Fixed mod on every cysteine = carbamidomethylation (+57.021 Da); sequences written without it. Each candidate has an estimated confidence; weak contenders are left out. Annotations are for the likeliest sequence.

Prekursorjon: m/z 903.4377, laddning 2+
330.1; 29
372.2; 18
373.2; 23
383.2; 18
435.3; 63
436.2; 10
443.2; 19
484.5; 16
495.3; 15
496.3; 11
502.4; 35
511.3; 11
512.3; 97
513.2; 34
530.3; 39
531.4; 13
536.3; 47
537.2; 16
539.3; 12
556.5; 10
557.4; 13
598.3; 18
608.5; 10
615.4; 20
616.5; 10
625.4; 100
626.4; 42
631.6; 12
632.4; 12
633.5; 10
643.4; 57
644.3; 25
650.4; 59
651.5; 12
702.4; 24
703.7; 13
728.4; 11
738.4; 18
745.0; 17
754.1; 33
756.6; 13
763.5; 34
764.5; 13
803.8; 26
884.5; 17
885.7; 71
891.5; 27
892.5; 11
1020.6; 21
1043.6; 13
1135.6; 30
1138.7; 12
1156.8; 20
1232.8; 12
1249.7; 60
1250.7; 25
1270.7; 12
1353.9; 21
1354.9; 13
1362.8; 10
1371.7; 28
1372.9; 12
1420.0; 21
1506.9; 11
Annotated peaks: 435.3 is y3, 436.2 is y3 13C, 536.3 is y4, 537.2 is y4 13C, 539.3 is b6-H2O, 557.4 is b6, 625.4 is y10++, 632.4 is y5-H2O, 643.4 is a7, 650.4 is y5, 651.5 is y5 13C, 754.1 is y13++, 763.5 is y6, 764.5 is y6 13C, 891.5 is y7, 892.5 is y7 13C, 1020.6 is y8, 1043.6 is b10, 1135.6 is y9, 1249.7 is y10, 1250.7 is y10 13C, 1270.7 is b12, 1362.8 is y11, 1371.7 is b13, 1506.9 is y13
Possible identities:
#1 EAVSGLNDEQLNTPYR (confidence 99%)
Modified residues: none
Theoretical neutral mass: 1804.8592 Da
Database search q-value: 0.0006
Protein: Putative metal-dependent hydrolase HNR31_001530 (HNR31_001530, A0A7V9Z674)
Residues: 38-53
Neutral mass: 1804.861 Da
Order not fixed by the main ion series: E1-V3, S4-G5, P14-R16

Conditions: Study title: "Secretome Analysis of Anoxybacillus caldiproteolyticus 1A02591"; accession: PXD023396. The sample was sourced from Thermaerobacillus caldiproteolyticus. The sample: strain: 1A02591; material: culture supernatant (secretome); medium: casein medium (0.3% casein, 0.2% yeast extract, artificial seawater, pH 7.5); time: 12 h growth at 55°C; extract: TCA/acetone precipitated proteins, trypsin digest; genome: JAEILW000000000. Proteolytic enzyme: trypsin. The instrument in this experiment was LTQ Orbitrap Elite; ions were fragmented by CID. The fragment scans are low resolution (about ±0.5 m/z).